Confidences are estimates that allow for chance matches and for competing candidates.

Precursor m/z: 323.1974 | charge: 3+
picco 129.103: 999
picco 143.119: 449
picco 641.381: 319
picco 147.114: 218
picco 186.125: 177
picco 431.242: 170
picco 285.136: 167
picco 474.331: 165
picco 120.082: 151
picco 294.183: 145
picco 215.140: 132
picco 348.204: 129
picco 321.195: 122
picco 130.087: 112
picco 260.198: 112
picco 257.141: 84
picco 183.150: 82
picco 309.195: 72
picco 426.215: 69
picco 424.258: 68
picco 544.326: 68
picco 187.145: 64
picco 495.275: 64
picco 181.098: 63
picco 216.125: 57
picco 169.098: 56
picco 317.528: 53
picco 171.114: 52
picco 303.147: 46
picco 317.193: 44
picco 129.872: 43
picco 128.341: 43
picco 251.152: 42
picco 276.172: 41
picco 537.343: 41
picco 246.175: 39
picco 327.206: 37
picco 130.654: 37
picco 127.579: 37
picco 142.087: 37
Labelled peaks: 147.114 y1+, 294.183 y2+, 431.242 y3+, 216.125 y3++, 544.326 y4+, 641.381 y5+, 321.195 y5++, 142.087 b1+, 327.206 b3+, 424.258 b4+, 537.343 b5+, 129.103 y1-H2O+, 130.087 y1-NH3+, 276.172 y2-H2O+, 181.098 b2-H2O+, 309.195 b3-H2O+, 171.114 a2+, 317.193 prec-H2O+++, 348.204 internal PLH, 495.275 internal PLHF, 120.082 imm(F), 317.528 prec-H2O+++ iso1
Best hit: [Formyl]-LGKPLHFK, strong, 85%
Modified residues: formylation on the N-terminus
Elemental formula: C47H74N12O10
Calculated monoisotopic mass: 966.5651 Da
Precursor error: +5.4 ppm
Matched intensity: 62%
Backbone bonds with an ion: 6 of 7
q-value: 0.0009
Species: Arabidopsis thaliana

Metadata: The sample was prepared from Arabidopsis thaliana. Digestion enzyme: trypsin. The mass spectrometer used for acquisition was Q Exactive.